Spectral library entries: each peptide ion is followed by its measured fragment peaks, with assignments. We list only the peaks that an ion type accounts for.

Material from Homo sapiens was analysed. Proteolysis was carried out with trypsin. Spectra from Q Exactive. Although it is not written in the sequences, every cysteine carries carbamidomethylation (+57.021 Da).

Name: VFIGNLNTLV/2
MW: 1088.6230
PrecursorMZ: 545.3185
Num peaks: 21
120.081 297 Imm-F
216.098 175 internal NT
219.149 912 a(2)
231.171 224 y(2)
247.144 682 b(2)
285.156 397 internal IGN
311.171 160 internal LNT-H2O
329.182 160 internal LNT
398.240 248 internal IGNL
446.261 333 y(4)
503.299 161 a(5)
514.266 823 b(5)-NH3
531.293 556 b(5)
616.382 183 a(6)
627.349 423 b(6)-NH3
644.376 999 b(6)
713.384 251 y(7)-NH3
741.393 561 b(7)-NH3
758.412 362 b(7)
841.453 712 b(8)-H2O
842.443 298 b(8)-NH3
Posterior probability: 0.99

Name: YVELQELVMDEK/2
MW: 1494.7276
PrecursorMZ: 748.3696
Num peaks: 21
136.076 85 Imm-Y
235.144 257 a(2)
263.139 127 b(2)
276.155 52 y(2)
353.181 54 internal ELQ-H2O
371.192 87 internal ELQ
391.184 77 y(3)
392.182 140 b(3)
500.239 54 internal ELQE
522.223 293 y(4)
621.291 246 y(5)
734.375 266 y(6)
845.399 91 y(7)-H2O
863.415 406 y(7)
973.466 131 y(8)-H2O
974.452 355 y(8)-NH3
991.473 370 y(8)
1104.553 594 y(9)
1215.588 292 y(10)-H2O
1233.601 999 y(10)
1332.677 99 y(11)
Posterior probability: 0.99

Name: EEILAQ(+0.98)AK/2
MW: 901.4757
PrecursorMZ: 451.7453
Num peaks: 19
129.103 65 y(1)-H2O
147.113 62 y(1)
173.093 48 internal AQ(+0.98)-CO
185.129 37 internal LA
201.087 87 internal AQ(+0.98)
218.150 257 y(2)
231.098 104 a(2)
241.082 100 b(2)-H2O
259.093 92 b(2)
272.126 35 internal AQ(+0.98)A
314.172 86 internal LAQ(+0.98)
329.183 196 y(3)-H2O
347.193 135 y(3)
354.166 97 b(3)-H2O
385.212 79 internal LAQ(+0.98)A
418.231 768 y(4)
531.316 999 y(5)
644.400 484 y(6)
773.441 39 y(7)
Posterior probability: 0.99